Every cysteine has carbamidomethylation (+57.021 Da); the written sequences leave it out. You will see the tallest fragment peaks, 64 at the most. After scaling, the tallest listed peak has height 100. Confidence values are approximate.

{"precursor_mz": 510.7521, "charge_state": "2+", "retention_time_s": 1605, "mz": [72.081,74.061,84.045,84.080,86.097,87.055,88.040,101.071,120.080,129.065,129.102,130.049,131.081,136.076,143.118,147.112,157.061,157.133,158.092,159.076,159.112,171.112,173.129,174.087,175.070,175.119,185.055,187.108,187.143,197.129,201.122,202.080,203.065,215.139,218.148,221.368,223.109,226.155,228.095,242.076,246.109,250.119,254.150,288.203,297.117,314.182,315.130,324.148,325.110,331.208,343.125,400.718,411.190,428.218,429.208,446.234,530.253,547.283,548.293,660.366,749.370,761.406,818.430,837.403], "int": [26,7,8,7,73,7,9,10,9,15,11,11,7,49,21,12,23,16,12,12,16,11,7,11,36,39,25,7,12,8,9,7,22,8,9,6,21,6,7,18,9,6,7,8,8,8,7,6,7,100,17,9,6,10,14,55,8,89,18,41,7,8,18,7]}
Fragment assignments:
m/z 175.119: y1
m/z 288.203: y2
m/z 157.061: b1
m/z 228.095: b2
m/z 343.125: b3
m/z 158.092: y1-NH3
m/z 325.110: b3-H2O
m/z 129.065: a1
m/z 315.130: a3
m/z 84.080: imm. K-NH3
m/z 86.097: imm. L/I
m/z 87.055: imm. N
m/z 88.040: imm. D
Proposed sequence: [Acetyl]-NADMMKLR 30% / something unlisted 70%

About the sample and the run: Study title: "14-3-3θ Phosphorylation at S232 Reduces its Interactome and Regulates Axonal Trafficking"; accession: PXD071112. The specimen is from Mus musculus. Experimental condition: material: cerebral cortex; genotype: Cre control; sex: male; time: 3 months of age; extract: anti-14-3-3θ immunoprecipitation. The enzyme used for digestion was trypsin. Instrument and fragmentation method: LTQ Orbitrap Velos, HCD.